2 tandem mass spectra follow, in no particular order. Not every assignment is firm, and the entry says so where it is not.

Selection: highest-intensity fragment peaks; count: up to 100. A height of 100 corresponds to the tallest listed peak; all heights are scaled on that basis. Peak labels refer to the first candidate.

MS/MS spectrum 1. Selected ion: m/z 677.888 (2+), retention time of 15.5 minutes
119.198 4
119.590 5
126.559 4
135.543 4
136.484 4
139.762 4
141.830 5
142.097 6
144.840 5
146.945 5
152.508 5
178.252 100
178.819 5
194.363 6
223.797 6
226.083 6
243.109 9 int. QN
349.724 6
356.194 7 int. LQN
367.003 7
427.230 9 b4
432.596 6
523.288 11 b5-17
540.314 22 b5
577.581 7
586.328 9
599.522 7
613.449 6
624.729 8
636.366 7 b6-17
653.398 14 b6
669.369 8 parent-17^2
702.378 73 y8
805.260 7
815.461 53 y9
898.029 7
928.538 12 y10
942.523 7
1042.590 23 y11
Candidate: ALQNIIPASTGAAK (0.90)
Intensity explained: 49%; Backbone bonds with an ion: 4 of 13; Protein: Glyceraldehyde-3-phosphate dehydrogenase (GAPDH, P04406); Organism: Homo sapiens; Termini: one end was not made by the enzyme

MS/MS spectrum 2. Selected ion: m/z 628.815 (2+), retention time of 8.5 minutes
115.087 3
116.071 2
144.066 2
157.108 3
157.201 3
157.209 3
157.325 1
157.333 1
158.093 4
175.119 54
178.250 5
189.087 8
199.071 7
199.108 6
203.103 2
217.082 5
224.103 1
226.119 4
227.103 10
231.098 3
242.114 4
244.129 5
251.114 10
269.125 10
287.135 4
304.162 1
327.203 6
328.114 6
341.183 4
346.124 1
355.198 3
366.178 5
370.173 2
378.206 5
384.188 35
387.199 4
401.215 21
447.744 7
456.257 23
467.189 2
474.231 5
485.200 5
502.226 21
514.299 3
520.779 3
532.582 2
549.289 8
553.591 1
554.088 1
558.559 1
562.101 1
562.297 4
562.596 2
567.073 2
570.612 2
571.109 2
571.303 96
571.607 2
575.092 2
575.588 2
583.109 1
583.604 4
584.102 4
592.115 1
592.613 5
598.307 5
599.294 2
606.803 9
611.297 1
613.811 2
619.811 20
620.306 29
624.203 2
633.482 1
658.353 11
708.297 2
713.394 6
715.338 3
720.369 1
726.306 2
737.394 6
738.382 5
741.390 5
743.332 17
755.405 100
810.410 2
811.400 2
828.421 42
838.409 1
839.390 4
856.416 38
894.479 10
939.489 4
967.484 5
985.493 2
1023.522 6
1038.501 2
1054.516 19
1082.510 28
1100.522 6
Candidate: not identified

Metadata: The analysed material came from Homo sapiens. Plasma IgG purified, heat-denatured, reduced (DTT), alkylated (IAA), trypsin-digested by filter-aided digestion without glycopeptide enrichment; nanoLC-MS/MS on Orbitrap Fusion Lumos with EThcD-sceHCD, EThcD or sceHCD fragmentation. Digestion protease: trypsin. Instrument: Orbitrap Fusion Lumos; fragmentation: HCD.